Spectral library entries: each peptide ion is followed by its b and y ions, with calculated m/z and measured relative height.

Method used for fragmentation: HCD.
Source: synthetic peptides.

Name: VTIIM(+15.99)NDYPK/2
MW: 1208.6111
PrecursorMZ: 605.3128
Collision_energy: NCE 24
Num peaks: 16
147.113 25 y(1)+
201.123 41 b(2)+
244.166 33 y(2)+
314.207 9 b(3)+
407.229 11 y(3)+
427.292 11 b(4)+
448.713 13 y(7)++
505.255 58 y(8)++
555.779 35 y(9)++
636.299 17 y(5)+
783.334 61 y(6)+
803.397 8 b(7)+
896.418 100 y(7)+
966.460 10 b(8)+
1009.502 80 y(8)+
1110.550 16 y(9)+

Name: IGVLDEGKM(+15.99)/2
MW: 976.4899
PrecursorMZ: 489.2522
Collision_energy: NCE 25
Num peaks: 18
166.053 28 y(1)+
171.113 30 b(2)+
270.181 51 b(3)+
294.148 4 y(2)+
351.170 15 y(3)+
354.665 4 y(6)++
383.265 8 b(4)+
404.199 16 y(7)++
432.710 3 y(8)++
480.212 19 y(4)+
498.292 7 b(5)+
595.239 78 y(5)+
627.335 2 b(6)+
684.356 1 b(7)+
708.323 100 y(6)+
807.392 25 y(7)+
812.451 9 b(8)+
864.413 75 y(8)+

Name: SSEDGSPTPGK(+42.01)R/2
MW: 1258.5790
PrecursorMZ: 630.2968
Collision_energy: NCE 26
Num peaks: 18
175.071 5 b(2)+
175.119 4 y(1)+
304.114 3 b(3)+
349.203 5 y(6)++
402.246 1 y(3)+
419.141 6 b(4)+
476.162 3 b(5)+
499.299 39 y(4)+
543.265 3 y(10)++
563.194 14 b(6)+
586.781 1 y(11)++
600.346 4 y(5)+
697.399 100 y(6)+
761.295 4 b(8)+
784.431 11 y(7)+
841.453 16 y(8)+
956.480 14 y(9)+
1085.522 4 y(10)+

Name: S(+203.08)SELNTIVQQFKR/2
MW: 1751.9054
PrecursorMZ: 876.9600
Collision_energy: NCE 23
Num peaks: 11
175.119 50 y(1)+
450.282 19 y(3)+
567.325 22 y(9)++
578.341 43 y(4)+
623.867 44 y(10)++
688.388 40 y(11)++
706.399 72 y(5)+
805.468 100 y(6)+
918.552 66 y(7)+
1019.600 41 y(8)+
1133.643 54 y(9)+

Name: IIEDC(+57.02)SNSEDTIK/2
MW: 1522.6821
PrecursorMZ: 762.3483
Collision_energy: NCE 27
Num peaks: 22
147.113 9 y(1)+
227.175 60 b(2)+
260.197 4 y(2)+
356.218 11 b(3)+
361.245 7 y(3)+
471.245 7 b(4)+
476.271 8 y(4)+
527.229 5 y(9)++
584.743 2 y(10)++
605.314 5 y(5)+
631.276 5 b(5)+
649.264 12 y(11)++
692.346 12 y(6)+
705.806 16 y(12)++
718.308 1 b(6)+
806.389 13 y(7)+
893.421 25 y(8)+
1053.452 21 y(9)+
1168.479 47 y(10)+
1264.500 1 b(11)+
1297.521 100 y(11)+
1410.605 6 y(12)+

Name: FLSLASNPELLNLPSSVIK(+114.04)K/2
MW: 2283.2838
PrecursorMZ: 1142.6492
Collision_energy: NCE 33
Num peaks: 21
147.113 2 y(1)+
261.160 16 b(2)+
348.192 19 b(3)+
389.251 27 y(2)+
461.276 3 b(4)+
502.335 18 y(3)+
532.313 7 b(5)+
688.435 6 y(5)+
733.388 5 b(7)+
775.467 3 y(6)+
776.459 5 y(13)++
872.520 100 y(7)+
985.604 22 y(8)+
1099.647 32 y(9)+
1212.731 25 y(10)+
1325.815 15 y(11)+
1454.858 4 y(12)+
1551.911 60 y(13)+
1665.953 10 y(14)+
1752.985 7 y(15)+
1824.023 4 y(16)+

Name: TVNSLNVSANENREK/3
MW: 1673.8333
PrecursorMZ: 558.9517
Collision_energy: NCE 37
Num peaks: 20
147.113 4 y(1)+
201.123 34 b(2)+
315.166 29 b(3)+
395.196 1 y(6)++
430.715 3 y(7)++
432.257 3 y(3)+
474.231 10 y(8)++
523.765 7 y(9)++
546.299 13 y(4)+
580.786 10 y(10)++
637.328 7 y(11)++
675.342 7 y(5)+
680.844 6 y(12)++
737.866 10 y(13)++
789.385 22 y(6)+
860.422 26 y(7)+
947.454 100 y(8)+
1046.522 26 y(9)+
1160.565 30 y(10)+
1273.650 5 y(11)+

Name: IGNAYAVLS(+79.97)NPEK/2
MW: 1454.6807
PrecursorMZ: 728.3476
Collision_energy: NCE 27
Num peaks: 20
147.113 20 y(1)+
171.113 16 b(2)+
276.155 20 y(2)+
285.156 73 b(3)+
356.193 61 b(4)+
373.208 37 y(3)+
487.251 23 y(4)+
519.256 29 b(5)+
590.293 17 b(6)+
654.249 37 y(5)+
671.806 4 y(12)++
689.362 13 b(7)+
767.333 18 y(6)+
802.446 5 b(8)+
866.402 48 y(7)+
937.439 100 y(8)+
1100.502 68 y(9)+
1171.539 17 y(10)+
1285.582 5 y(11)+
1342.604 11 y(12)+

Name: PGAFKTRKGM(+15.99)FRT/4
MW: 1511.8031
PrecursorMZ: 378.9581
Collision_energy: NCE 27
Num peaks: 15
155.081 5 b(2)+
226.119 7 b(3)+
276.167 4 y(2)+
364.199 1 b(10)+++
373.187 2 b(4)+
380.882 2 y(9)+++
423.235 5 y(3)+
429.905 18 y(10)+++
443.767 1 b(8)++
453.584 14 y(11)+++
456.248 5 y(7)++
472.591 100 y(12)+++
506.771 23 y(8)++
570.819 16 y(9)++
644.353 12 y(10)++

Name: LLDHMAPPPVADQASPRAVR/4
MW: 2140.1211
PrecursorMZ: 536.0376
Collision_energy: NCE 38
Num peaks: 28
175.119 30 y(1)+
240.134 2 b(4)++
274.187 1 y(2)+
299.693 4 y(5)++
341.173 5 b(6)++
343.209 2 y(6)++
345.224 6 y(3)+
378.727 2 y(7)++
389.699 27 b(7)++
422.902 5 y(12)+++
438.226 9 b(8)++
442.757 60 y(8)++
455.253 5 y(13)+++
479.261 9 b(4)+
500.270 11 y(9)++
535.789 56 y(10)++
585.323 31 y(11)++
598.378 2 y(5)+
610.302 14 b(5)+
633.849 100 y(12)++
681.339 65 b(6)+
730.902 4 y(14)++
756.448 8 y(7)+
778.392 11 b(7)+
884.506 2 y(8)+
999.533 1 y(9)+
1070.570 2 y(10)+
1071.566 1 b(10)+

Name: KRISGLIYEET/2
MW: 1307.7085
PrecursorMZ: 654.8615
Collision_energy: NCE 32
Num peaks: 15
120.066 25 y(1)+
249.108 17 y(2)+
285.203 4 b(2)+
378.151 6 y(3)+
384.758 13 b(7)++
466.290 10 b(8)++
485.319 3 b(4)+
530.811 36 b(9)++
541.214 7 y(4)+
542.341 3 b(5)+
595.332 25 b(10)++
768.509 100 b(7)+
931.572 68 b(8)+
1060.615 68 b(9)+
1189.658 13 b(10)+

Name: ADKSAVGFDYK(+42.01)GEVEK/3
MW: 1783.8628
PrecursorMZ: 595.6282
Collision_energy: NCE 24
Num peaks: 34
147.113 9 y(1)+
187.071 4 b(2)+
276.155 8 y(2)+
315.166 3 b(3)+
366.200 12 y(6)++
375.224 9 y(3)+
388.701 3 b(8)++
402.198 2 b(4)+
446.214 13 b(9)++
447.732 38 y(7)++
473.235 7 b(5)+
504.266 4 y(4)+
505.245 20 y(8)++
527.746 3 b(10)++
561.288 100 y(5)+
572.304 30 b(6)+
578.780 8 y(9)++
607.290 9 y(10)++
612.798 6 b(11)++
629.325 22 b(7)+
656.825 4 y(11)++
705.830 4 b(13)++
731.393 51 y(6)+
755.365 1 b(14)++
776.394 15 b(8)+
799.907 6 y(14)++
819.886 3 b(15)++
857.420 3 y(15)++
891.421 35 b(9)+
894.457 31 y(7)+
1009.484 31 y(8)+
1054.484 8 b(10)+
1156.552 1 y(9)+
1213.573 3 y(10)+